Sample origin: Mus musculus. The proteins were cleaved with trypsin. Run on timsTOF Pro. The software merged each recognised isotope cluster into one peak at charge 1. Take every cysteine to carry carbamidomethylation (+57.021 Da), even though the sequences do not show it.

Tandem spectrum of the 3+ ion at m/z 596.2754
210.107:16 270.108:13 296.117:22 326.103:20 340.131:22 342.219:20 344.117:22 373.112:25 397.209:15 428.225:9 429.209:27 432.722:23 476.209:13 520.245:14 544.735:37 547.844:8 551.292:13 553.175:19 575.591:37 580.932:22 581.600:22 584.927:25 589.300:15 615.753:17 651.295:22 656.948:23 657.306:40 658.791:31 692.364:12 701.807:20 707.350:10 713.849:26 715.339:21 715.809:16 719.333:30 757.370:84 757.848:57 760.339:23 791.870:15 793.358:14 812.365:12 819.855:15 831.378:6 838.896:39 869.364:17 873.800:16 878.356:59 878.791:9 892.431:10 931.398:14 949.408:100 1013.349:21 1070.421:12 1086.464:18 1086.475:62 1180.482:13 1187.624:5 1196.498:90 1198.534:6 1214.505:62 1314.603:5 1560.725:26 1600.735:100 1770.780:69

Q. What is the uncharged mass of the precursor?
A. 1785.804 Da, where the mass equals 3 times (m/z − 1.00728).

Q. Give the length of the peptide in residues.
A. 15 residues in total.

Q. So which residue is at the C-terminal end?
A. R, that is, arginine.

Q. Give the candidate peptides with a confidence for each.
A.
- WSSIVQHACELEGDR	confident

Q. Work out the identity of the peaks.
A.
476.209: y4
589.300: y5
878.356: y7
949.408: y8
1086.464: y9
1214.505: y10
657.306: y11^2+
713.849: y12^2+
757.370: y13^2+
1600.735: y14
1198.534: b10
931.398: y8-H2O
1196.498: y10-H2O
791.870: y14-H2O^2+
892.431: b8-NH3

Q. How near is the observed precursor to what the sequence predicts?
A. From the calculated m/z, 596.2774, an error of -3.4 ppm follows.

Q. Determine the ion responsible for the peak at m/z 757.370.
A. The peak at m/z 757.370 is the ion y13^2+, which here means the last 13 residues (SIVQHACELEGDR), charge 2+.

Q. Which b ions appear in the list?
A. b10.

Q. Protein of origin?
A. Indolethylamine N-methyltransferase (Inmt, P40936), residues 108 to 122.